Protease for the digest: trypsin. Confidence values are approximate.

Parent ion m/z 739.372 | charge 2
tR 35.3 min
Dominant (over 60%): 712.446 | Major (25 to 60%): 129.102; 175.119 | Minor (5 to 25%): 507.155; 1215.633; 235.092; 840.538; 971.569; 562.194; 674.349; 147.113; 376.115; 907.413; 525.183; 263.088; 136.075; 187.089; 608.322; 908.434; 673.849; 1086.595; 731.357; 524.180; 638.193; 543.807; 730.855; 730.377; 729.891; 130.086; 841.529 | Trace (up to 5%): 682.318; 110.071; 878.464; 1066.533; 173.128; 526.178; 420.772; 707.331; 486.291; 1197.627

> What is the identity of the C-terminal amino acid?
Arginine (R).

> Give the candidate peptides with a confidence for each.
MMEDMKPQALKR
Confidence: 0.99

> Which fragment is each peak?
y1: 175.119
y6: 712.446
y7: 840.538
y7^2: 420.772
y8: 971.569
y8^2: 486.291
y9: 1086.595
y9^2: 543.807
y10: 1215.633
y10^2: 608.322
y11^2: 673.849
b2: 263.088
b4: 507.155
b5: 638.193
y10-H2O: 1197.627
a2: 235.092
parent-H2O^2: 730.377
parent-NH3^2: 730.855
internal-MED: 376.115
parent-NH3^2 iso1: 731.357

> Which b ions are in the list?
b2, b4 and b5.

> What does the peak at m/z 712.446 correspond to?
m/z 712.446 is identified as y6, representing the last 6 residues (PQALKR), charge 1+.